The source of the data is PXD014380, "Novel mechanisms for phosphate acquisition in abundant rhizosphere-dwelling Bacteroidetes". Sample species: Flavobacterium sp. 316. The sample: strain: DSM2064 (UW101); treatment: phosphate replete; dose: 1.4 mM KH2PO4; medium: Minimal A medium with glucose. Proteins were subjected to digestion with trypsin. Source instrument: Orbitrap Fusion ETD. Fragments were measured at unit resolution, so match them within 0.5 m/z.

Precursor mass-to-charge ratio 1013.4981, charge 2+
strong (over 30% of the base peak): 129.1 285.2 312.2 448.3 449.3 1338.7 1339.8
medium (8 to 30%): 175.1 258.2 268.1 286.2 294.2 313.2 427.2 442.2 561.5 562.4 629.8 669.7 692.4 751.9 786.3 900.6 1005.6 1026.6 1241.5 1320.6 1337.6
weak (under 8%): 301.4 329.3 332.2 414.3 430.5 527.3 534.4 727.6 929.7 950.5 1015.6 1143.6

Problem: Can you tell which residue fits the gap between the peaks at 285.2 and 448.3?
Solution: The spacing of 163.1 matches tyrosine (Y), whose residue mass is 163.1.

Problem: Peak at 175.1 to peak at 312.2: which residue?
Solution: The distance between the peaks is 137.1, which fits the residue mass of histidine (H), 137.1.

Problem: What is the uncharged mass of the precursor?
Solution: 2024.982 Da; that is (m/z − 1.00728) times 2.

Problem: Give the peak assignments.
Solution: 175.1 -> y(1) +R, 312.2 -> y(2) +H, 427.2 -> y(3) +D, 1143.6 -> y(12), 1337.6 -> y(14) +PP, 669.7 -> y(14)++, 285.2 -> b(2) +FH, 448.3 -> b(3) +Y, 786.3 -> b(6) +LKP, 294.2 -> y(2)-H2O, 1320.6 -> y(14)-NH3, 561.5 -> b(4) or b(10)-H2O++

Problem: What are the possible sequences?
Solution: FHYLKPPKAGGSGGSDDHR (confident, 99%)

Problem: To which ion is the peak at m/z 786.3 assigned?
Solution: The annotation at m/z 786.3 is b(6), which stands for the first 6 residues (FHYLKP), charge 1+.

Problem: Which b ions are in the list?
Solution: b2, b3 and b6.

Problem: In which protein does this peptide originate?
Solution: Pectate lyase (SAMN02927916_1365, A0ABY0LHB7, Flavobacterium anhuiense), residues 209 to 227.